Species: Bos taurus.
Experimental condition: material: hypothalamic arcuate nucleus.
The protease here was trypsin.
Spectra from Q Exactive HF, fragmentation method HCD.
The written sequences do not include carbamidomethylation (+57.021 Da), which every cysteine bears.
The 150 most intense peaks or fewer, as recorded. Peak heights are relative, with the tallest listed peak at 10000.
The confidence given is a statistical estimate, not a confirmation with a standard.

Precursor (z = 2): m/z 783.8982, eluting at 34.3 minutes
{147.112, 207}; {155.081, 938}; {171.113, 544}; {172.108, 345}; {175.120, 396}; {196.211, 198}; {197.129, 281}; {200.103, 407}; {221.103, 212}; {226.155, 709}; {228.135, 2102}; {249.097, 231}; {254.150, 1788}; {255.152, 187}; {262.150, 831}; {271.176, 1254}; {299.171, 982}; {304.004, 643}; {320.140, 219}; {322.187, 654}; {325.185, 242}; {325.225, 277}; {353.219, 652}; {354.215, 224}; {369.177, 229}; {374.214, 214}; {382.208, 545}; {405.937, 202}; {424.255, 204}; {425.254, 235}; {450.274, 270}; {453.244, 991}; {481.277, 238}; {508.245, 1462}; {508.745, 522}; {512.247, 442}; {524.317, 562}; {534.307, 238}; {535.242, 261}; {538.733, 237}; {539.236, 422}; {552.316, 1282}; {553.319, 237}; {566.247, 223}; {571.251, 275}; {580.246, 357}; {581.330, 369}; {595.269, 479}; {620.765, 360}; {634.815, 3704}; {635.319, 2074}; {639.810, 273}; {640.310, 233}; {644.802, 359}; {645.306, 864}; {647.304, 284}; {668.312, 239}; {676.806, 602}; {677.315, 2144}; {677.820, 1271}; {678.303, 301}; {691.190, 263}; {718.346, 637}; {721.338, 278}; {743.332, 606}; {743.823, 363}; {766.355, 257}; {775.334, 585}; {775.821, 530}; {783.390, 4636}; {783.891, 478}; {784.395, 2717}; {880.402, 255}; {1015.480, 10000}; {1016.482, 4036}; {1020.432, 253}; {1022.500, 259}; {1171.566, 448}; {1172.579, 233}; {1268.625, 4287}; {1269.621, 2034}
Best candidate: VAGAPGVPAEASGEQAR (99%)
Chemical formula: C65H107N21O24; Explained intensity: 61%; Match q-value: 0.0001; Protein match: Centrosomal protein 170B (CEP170B, G3X6H0); Protein positions: 403-419; Observed mass: 1565.782 Da; Order taken from the database: V1-A2, P8-E10, S12-E14, Q15-A16
Fragment assignments: 175.120 [y1], 374.214 [y3], 647.304 [y6], 718.346 [y7], 1015.480 [y10], 508.245 [y10++], 1171.566 [y12], 1268.625 [y13], 634.815 [y13++], 171.113 [b2], 228.135 [b3], 299.171 [b4], 453.244 [b6], 552.316 [b7], 534.307 [b7-H2O], 271.176 [a4], 425.254 [a6], 524.317 [a7], 155.081 [internal PG], 172.108 [internal QA-CO], 197.129 [internal VP], 200.103 [internal QA], 254.150 [internal PGV], 325.185 [internal APGV], 369.177 [internal PAEA], 255.152 [internal PGV isotope], 508.745 [y10++ isotope], 553.319 [b7 isotope], 635.319 [y13++ isotope], 1016.482 [y10 isotope], 1172.579 [y12 isotope], 1269.621 [y13 isotope]